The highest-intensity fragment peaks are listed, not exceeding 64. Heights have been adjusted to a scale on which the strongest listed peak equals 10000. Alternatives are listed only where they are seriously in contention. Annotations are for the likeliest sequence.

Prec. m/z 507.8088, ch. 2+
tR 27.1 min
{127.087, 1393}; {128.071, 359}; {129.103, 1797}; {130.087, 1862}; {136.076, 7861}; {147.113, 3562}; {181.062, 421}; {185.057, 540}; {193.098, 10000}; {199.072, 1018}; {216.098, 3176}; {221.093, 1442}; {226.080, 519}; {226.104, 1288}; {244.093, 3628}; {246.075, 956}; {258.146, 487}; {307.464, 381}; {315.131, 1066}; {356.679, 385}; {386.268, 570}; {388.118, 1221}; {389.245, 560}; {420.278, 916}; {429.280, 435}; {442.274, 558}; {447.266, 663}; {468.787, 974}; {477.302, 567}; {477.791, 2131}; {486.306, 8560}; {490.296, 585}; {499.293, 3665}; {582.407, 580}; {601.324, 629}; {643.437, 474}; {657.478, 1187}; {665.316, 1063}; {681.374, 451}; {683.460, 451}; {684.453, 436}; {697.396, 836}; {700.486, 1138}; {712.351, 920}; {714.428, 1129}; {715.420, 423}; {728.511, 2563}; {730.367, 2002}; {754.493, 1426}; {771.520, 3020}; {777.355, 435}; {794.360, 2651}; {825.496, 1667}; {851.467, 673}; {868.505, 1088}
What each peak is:
147.113	y1+
700.486	y5+
771.520	y6+
386.268	y6++
244.093	b2+
315.131	b3+
697.396	b6+
868.505	b7+
129.103	y1-H2O+
130.087	y1-NH3+
683.460	y5-NH3+
754.493	y6-NH3+
442.274	y7-NH3++
226.080	b2-H2O+
851.467	b7-NH3+
216.098	a2+
499.293	precursor-NH3++
Candidate sequences:
1. NEAIRIK(carb)K | long shot, 30%
2. NEAIRLK(carb)K | long shot, 30%
3. NEALRLK(carb)K | long shot, 30%
I/L variants: identical fragment masses.
Observed mass: 1013.603 Da

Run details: Species in the dataset: Anolis carolinensis and Pogona vitticeps. The sample: material: back skin. Peptides were generated by digestion with trypsin. Instrument = Orbitrap Exploris 480; fragmentation = HCD.